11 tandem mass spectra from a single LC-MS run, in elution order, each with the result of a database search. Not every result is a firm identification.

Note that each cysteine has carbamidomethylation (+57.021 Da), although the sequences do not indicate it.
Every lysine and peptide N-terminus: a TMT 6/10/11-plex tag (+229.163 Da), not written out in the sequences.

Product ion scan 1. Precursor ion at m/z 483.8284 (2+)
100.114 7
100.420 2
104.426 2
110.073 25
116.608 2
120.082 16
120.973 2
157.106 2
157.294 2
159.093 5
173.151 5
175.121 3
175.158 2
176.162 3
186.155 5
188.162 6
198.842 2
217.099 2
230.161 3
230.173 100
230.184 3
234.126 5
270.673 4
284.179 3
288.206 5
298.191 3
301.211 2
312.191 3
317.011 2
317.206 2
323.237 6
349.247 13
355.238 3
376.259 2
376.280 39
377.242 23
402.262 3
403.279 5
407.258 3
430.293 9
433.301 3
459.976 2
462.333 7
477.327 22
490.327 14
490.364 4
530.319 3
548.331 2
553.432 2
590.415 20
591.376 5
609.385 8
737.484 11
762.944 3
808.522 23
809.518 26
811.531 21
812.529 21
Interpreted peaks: no assignments
Plausible peptides: none found

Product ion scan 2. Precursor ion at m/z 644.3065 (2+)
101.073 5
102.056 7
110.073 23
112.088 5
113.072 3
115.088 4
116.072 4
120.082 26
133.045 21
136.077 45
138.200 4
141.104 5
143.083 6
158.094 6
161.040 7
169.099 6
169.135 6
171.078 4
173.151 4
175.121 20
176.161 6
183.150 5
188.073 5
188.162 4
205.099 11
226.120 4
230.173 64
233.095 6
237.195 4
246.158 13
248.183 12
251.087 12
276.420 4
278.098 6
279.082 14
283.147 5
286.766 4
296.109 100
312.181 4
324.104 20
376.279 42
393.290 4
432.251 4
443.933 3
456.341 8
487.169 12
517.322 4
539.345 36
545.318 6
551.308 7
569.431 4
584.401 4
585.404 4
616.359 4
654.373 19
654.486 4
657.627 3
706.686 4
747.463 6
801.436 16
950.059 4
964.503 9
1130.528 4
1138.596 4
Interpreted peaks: no assignments
Plausible peptides: unknown

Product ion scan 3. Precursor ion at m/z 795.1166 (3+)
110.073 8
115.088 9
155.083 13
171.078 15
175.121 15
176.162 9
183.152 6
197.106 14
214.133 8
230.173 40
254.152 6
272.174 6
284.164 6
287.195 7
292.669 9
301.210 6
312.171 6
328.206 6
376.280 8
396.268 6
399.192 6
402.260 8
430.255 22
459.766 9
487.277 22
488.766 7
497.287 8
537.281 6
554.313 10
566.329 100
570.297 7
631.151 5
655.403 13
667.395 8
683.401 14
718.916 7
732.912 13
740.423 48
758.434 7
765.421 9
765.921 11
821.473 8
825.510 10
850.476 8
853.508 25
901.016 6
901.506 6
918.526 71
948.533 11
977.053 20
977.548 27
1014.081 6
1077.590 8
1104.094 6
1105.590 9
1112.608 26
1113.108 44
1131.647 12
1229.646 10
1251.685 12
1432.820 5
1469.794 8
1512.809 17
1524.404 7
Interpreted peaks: 175.121: y1 +R; 765.921: y12^2; 487.277: b2 +QE; 740.423: b4 +PR; 853.508: b5 +L; 732.912: b10^2; 977.053: b14^2; 901.506: y7-H2O; 1512.809: y12-H2O; 566.329: b3-H2O; 230.173: cleaved tag; 977.548: b14^2 iso1
Plausible peptides: {"QEPRLCLIQPFIDLQQR": "speculative"}

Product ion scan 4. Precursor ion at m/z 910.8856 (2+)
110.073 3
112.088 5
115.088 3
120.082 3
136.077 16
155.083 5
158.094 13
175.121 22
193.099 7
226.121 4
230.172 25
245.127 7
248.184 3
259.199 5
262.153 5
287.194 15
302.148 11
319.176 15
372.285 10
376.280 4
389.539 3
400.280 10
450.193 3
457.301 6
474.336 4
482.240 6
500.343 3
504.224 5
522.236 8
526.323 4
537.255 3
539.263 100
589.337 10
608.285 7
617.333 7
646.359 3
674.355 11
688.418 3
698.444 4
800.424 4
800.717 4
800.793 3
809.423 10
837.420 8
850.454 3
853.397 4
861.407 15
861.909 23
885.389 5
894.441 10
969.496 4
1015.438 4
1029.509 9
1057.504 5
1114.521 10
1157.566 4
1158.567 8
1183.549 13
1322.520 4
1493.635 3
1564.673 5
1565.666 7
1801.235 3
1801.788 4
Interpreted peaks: no assignments
Plausible peptides: not identified

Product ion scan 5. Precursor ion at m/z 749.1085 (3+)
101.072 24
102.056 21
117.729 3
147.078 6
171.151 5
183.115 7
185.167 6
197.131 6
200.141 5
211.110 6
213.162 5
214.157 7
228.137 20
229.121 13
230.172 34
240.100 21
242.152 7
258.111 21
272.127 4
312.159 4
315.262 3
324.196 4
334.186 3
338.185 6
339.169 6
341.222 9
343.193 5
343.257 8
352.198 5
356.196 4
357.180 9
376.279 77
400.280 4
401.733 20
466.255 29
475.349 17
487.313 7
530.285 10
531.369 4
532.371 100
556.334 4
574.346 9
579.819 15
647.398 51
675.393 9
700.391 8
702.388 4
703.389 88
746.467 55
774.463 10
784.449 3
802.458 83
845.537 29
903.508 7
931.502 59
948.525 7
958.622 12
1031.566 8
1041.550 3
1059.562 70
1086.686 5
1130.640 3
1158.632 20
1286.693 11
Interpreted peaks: 376.279: y1 +K; 1158.632: b7; 579.819: b7^2; 1286.693: b8 +Q; 700.391: b9^2 +L; 487.313: y2-NH3; 1130.640: a7; 101.072: imm. Q; 102.056: imm. E; 230.172: cleaved tag
Plausible peptides: {"QRLEMDRQLTLQQK": "tentative"}

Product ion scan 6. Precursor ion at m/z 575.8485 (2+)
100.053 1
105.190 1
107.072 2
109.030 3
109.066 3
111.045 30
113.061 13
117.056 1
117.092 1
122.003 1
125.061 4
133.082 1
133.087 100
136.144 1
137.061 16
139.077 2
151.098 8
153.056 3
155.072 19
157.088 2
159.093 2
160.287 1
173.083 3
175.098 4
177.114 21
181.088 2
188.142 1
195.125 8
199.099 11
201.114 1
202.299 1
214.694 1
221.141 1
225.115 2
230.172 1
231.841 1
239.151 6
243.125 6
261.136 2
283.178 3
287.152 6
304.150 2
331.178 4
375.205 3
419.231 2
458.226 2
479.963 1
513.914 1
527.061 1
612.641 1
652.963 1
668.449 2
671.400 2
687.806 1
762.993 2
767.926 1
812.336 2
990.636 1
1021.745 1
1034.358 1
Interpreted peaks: no assignments
Plausible peptides: unknown

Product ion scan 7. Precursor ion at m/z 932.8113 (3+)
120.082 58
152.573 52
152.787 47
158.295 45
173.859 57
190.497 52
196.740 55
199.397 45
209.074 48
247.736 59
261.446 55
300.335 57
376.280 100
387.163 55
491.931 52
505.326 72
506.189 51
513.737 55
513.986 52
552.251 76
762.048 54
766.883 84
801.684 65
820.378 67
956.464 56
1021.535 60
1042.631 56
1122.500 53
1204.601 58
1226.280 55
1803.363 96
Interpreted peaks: no assignments
Plausible peptides: unassigned

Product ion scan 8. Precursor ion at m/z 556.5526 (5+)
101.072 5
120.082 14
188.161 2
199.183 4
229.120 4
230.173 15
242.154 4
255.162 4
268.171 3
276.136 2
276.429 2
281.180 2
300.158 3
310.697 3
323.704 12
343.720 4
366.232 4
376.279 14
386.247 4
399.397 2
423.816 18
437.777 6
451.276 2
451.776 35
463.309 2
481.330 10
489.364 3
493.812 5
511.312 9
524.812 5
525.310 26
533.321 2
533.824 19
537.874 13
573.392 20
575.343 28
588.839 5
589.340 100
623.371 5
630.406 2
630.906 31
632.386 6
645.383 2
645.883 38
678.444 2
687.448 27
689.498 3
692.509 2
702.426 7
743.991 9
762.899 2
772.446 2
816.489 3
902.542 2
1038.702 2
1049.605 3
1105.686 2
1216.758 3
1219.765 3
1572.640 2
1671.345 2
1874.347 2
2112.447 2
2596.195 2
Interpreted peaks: no assignments
Plausible peptides: no peptide assigned

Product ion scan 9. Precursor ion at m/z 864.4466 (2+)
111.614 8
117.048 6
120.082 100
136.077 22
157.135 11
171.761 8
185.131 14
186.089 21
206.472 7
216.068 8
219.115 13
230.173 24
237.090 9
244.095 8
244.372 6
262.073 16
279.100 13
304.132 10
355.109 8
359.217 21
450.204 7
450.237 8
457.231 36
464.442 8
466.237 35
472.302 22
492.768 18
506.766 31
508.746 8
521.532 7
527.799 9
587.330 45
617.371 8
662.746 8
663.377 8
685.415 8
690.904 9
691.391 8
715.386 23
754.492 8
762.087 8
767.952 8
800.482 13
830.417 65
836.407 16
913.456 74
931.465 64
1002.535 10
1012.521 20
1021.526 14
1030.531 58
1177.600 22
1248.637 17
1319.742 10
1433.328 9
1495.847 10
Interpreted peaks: no assignments
Plausible peptides: unidentified

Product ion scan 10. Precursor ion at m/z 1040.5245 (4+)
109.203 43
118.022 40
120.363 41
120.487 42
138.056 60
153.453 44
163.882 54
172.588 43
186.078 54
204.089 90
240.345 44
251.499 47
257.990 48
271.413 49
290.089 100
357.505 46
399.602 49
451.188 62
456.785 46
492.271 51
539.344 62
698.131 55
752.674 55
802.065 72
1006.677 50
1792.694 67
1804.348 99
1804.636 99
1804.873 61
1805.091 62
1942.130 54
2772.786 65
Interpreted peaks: no assignments
Plausible peptides: no peptide assigned

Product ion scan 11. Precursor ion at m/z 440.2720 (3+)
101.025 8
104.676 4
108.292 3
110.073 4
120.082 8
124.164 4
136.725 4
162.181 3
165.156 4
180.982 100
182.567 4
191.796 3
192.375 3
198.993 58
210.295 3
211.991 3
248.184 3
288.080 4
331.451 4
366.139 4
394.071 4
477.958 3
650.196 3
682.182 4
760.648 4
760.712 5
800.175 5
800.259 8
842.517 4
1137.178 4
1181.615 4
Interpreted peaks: no assignments
Plausible peptides: no confident match

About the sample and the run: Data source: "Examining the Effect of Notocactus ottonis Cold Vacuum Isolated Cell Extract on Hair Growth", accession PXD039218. Proteolysis was carried out with trypsin. These are HCD spectra acquired on Q Exactive.